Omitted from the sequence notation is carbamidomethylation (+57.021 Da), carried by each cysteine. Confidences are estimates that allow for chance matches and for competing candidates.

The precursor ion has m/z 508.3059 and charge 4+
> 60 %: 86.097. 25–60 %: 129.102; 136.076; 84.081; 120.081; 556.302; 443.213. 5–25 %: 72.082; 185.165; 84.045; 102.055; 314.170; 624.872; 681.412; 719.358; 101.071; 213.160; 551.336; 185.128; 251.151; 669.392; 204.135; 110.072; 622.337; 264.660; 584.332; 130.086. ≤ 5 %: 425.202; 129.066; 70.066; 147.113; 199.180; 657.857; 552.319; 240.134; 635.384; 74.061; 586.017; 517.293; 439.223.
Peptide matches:
1. GAKEGIILFKEKAKEALGK | 0.90
Mods: none
Elemental formula: C93H160N24O26
Precursor error: +0.5 ppm
Backbone bonds with an ion: 8 of 18
Source protein: Lupus La protein (SSB, P05455)
Position in protein: 267-285
Fragment ions:
- 147.113: y1
- 74.061: y1^2
- 204.135: y2
- 517.293: y5
- 551.336: y10^2
- 624.872: y11^2
- 681.412: y12^2
- 129.066: b2
- 556.302: b6
- 669.392: b7
- 129.102: y1-H2O
- 130.086: y1-NH3
- 240.134: b3-NH3
- 120.081: b3-H2O^2
- 101.071: a2
- 185.128: AL internal
- 314.170: EAL internal
- 84.045: imm E-H2O
- 84.081: imm K-NH3
- 86.097: imm L/I
- 102.055: imm E

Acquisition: In terms of species, the sample is from Homo sapiens. Experimental condition: strain: U2OS; material: cells; method: SILAC labelling, Q Exactive. The protease used was trypsin. Precursors were fragmented using HCD.